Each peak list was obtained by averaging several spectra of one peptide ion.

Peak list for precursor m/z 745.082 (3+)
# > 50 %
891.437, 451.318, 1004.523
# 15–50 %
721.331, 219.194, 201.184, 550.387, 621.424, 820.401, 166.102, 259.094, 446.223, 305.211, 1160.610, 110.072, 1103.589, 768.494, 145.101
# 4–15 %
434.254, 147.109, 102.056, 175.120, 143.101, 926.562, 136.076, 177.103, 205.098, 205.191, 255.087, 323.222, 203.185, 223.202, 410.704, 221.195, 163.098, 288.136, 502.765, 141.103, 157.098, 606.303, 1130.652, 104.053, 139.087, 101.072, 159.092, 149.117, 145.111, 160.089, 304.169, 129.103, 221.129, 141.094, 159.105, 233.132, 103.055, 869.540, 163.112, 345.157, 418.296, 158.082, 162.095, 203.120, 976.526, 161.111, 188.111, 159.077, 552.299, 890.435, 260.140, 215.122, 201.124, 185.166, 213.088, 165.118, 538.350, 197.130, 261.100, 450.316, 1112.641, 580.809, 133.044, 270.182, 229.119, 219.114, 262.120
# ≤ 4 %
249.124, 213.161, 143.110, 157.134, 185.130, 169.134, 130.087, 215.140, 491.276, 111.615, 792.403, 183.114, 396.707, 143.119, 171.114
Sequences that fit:
1. (itraq8)-EGDDVALVGFGTFAVK(itraq8) 99%
Modified residues: an iTRAQ 8-plex tag on the N-terminus and an iTRAQ 8-plex tag on K16; Molecular formula: C88[13C]14H161N23[15N]2O30; Theoretical neutral mass: 2232.2252 Da; Bonds covered: 15 of 15
What each peak is:
* 451.318 = y(1)
* 550.387 = y(2)
* 621.424 = y(3)
* 768.494 = y(4)
* 869.540 = y(5)
* 926.562 = y(6)
* 1130.652 = y(8)
* 434.254 = b(1)
* 491.276 = b(2)
* 606.303 = b(3)
* 721.331 = b(4)
* 820.401 = b(5)
* 891.437 = b(6)
* 1004.523 = b(7)
* 1103.589 = b(8)
* 1160.610 = b(9)
* 1112.641 = y(8)-H2O
* 792.403 = a(5)
* 976.526 = a(7)
* 129.103 = int VG-CO
* 143.119 = int VA-CO
* 157.098 = int VG
* 157.134 = int AL-CO
* 159.077 = int GT
* 171.114 = int VA
* 177.103 = int GF-CO
* 185.130 = int AL
* 185.166 = int LV-CO
* 205.098 = int GF
* 213.161 = int LV
* 219.114 = int FA
* 221.129 = int TF-CO
* 249.124 = int TF
* 262.120 = int GFG
* 270.182 = int LVG
* 304.169 = int VGF
* 102.056 = immonium E
* 305.211 = cleaved tag

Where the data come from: The specimen is from Escherichia coli. Tandem mass spectra were obtained by HCD.